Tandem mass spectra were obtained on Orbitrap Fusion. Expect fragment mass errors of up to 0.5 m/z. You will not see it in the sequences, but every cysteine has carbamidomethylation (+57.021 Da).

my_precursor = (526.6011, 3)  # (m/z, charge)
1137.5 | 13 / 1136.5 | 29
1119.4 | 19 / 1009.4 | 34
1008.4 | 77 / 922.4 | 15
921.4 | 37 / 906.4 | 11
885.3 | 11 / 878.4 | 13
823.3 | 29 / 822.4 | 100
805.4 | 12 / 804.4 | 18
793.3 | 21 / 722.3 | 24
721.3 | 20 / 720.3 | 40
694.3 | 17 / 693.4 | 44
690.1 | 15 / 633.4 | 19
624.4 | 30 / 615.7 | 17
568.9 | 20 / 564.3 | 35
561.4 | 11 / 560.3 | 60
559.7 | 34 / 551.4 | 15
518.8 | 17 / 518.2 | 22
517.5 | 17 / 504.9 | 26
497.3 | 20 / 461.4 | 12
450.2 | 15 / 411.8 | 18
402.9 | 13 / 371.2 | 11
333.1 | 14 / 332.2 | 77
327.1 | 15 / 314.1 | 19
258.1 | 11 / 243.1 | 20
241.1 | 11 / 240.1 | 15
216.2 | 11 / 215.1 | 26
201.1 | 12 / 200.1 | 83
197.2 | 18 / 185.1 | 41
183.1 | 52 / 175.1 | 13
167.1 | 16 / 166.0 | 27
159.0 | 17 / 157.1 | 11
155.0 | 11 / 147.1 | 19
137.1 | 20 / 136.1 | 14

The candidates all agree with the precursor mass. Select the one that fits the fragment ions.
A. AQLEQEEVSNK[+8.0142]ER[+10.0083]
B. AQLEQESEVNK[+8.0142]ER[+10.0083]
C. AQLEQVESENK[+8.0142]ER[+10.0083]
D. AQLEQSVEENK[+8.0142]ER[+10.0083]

The answer is D. The number of matched b and y ions is 12 for A, 13 for B, 14 for C and 18 for D.

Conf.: 0.99
Interpreted peaks: 183.1 is b2-NH3; 185.1 is y1; 200.1 is b2; 314.1 is y2; 411.8 is y6^2; 450.2 is y3; 461.4 is y7^2; 504.9 is y8^2; 564.3 is y4; 568.9 is y9^2; 690.1 is y11^2; 693.4 is y5; 694.3 is y5 13C; 804.4 is y6-H2O; 805.4 is y6-H2O 13C; 822.4 is y6; 823.3 is y6 13C; 885.3 is b8; 921.4 is y7; 922.4 is y7 13C; 1008.4 is y8; 1009.4 is y8 13C; 1136.5 is y9; 1137.5 is y9 13C